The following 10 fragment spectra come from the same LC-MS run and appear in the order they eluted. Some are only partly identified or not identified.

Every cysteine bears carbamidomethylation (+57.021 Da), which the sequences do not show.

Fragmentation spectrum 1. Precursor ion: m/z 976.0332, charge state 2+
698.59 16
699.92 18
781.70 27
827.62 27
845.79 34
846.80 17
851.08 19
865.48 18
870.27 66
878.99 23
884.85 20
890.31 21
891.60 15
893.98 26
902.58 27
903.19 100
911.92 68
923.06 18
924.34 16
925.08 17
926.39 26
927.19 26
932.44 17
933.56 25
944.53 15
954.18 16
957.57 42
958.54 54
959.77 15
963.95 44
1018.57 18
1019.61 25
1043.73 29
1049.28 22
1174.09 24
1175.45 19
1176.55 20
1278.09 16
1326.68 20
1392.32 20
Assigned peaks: 845.79 (b15 2+) | 890.31 (b8) | 903.19 (b16 2+) | 932.44 (y8) | 1019.61 (b9) | 1175.45 (b10)
Matches: {"LKETGYVVERPSTTKDK": "probable"}
Mods: none; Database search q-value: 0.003; From protein: Bcl-2-associated transcription factor 1 (BCLAF1, Q9NYF8)

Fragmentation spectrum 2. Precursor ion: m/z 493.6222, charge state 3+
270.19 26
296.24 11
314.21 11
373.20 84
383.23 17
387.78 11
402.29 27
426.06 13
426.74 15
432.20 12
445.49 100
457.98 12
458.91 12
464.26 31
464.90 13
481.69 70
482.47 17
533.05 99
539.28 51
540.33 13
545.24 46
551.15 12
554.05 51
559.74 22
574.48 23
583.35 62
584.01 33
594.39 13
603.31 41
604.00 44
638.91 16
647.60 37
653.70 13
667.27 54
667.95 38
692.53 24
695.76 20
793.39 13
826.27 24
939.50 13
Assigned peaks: none made
Matches: not identified

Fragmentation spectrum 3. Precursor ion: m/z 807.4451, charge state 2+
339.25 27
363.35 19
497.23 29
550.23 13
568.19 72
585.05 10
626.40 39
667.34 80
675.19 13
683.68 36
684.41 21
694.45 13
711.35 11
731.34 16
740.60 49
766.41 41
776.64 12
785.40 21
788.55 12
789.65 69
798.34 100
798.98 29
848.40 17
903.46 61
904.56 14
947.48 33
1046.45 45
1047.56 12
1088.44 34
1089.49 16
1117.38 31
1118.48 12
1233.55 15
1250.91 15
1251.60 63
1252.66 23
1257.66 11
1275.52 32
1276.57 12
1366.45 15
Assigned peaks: none made
Matches: no confident match

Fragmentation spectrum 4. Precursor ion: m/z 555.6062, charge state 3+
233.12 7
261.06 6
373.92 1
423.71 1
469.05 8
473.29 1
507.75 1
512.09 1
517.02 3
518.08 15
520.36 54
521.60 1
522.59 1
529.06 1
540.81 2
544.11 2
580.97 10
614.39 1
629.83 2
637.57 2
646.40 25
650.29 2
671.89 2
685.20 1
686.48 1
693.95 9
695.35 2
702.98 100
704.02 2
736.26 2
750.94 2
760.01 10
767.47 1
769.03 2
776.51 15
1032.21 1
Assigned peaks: none made
Matches: no confident match

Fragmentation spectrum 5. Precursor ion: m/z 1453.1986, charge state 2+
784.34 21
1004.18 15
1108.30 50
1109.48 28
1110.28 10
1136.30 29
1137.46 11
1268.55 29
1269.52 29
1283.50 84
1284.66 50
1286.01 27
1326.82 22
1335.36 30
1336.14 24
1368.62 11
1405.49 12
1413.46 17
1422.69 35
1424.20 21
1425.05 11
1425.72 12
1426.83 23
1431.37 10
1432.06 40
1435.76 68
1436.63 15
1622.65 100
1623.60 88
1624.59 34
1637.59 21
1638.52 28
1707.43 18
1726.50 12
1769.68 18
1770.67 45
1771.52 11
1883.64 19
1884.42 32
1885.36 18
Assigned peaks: 784.34 (b7) | 1004.18 (b9-H2O) | 1108.30 (y12) | 1109.48 (y12 isotope) | 1136.30 (b10) | 1137.46 (b10 isotope) | 1268.55 (y13) | 1269.52 (y13 isotope) | 1283.50 (b11) | 1284.66 (b11 isotope) | 1335.36 (y26 2+) | 1622.65 (y17) | 1623.60 (y17 isotope) | 1637.59 (b15) | 1769.68 (y18) | 1883.64 (y19)
Matches: {"HVVFTAETHNFPTGVCPFSGATTGTGGR": "probable"}
Mods: only the fixed ones; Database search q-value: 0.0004; From protein: Phosphoribosylformylglycinamidine synthase (PFAS, O15067)

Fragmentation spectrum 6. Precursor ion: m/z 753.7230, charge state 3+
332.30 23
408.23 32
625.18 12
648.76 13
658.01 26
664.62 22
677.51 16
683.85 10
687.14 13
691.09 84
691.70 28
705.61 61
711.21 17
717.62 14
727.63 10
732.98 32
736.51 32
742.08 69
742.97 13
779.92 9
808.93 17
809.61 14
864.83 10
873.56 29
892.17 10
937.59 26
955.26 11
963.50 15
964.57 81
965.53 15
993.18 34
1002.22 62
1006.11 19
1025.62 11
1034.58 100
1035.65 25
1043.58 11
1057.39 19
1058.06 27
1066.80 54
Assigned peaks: none made
Matches: no reliable match

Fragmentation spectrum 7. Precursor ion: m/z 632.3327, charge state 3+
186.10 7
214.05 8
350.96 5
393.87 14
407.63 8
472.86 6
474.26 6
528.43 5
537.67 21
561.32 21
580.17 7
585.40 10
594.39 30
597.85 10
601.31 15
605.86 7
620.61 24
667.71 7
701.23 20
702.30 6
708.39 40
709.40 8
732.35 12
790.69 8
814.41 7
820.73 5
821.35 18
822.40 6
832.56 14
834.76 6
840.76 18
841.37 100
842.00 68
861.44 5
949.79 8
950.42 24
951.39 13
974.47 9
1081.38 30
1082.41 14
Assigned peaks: none made
Matches: unidentified

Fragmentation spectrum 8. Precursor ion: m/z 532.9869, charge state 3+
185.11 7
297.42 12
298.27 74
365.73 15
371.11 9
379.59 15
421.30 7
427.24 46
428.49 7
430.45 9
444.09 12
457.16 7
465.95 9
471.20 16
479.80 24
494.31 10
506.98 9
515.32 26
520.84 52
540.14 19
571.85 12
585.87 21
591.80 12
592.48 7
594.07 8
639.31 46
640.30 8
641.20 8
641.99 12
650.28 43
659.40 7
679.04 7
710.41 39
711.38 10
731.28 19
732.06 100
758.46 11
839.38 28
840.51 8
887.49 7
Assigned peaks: none made
Matches: unassigned

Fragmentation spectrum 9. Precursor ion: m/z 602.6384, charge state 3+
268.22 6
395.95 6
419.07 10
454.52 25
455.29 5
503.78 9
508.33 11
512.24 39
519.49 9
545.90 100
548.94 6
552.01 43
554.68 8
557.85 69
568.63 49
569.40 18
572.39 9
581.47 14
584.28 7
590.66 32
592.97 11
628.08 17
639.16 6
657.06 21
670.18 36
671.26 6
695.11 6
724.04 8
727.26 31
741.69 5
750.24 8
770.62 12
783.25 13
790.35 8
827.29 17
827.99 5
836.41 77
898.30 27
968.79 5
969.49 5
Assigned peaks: none made
Matches: none found

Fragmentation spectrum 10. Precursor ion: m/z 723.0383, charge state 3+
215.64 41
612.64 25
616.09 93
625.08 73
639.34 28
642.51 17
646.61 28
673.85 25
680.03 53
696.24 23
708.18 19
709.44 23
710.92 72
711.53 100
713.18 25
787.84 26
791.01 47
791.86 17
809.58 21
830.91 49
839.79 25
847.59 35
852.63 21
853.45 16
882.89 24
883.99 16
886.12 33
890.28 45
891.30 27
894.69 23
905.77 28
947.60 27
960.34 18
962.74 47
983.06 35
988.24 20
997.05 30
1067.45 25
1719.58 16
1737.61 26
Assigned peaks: 215.64 (b5 2+) | 639.34 (b14 2+) | 696.24 (b15 2+) | 713.18 (y14 2+) | 839.79 (b18 2+) | 882.89 (b19 2+) | 890.28 (y8) | 891.30 (y8 isotope) | 960.34 (y9-NH3) | 997.05 (b21 2+) | 1737.61 (y17)
Matches: {"ATSAVVITSTSGDSIVSTSMPR": "uncertain", "ETMQSLNDRLASYLDRVR": "outside chance"}

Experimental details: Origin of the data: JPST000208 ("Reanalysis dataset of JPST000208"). The specimen is from Homo sapiens. Sample details: material: cultured cells; health: colorectal cancer; mixed cell lines: SW480 (non-metastatic) and SW620 (metastatic). Proteolysis: trypsin. Instrument of acquisition: LTQ Orbitrap Velos. Fragment tolerance: 0.5 m/z.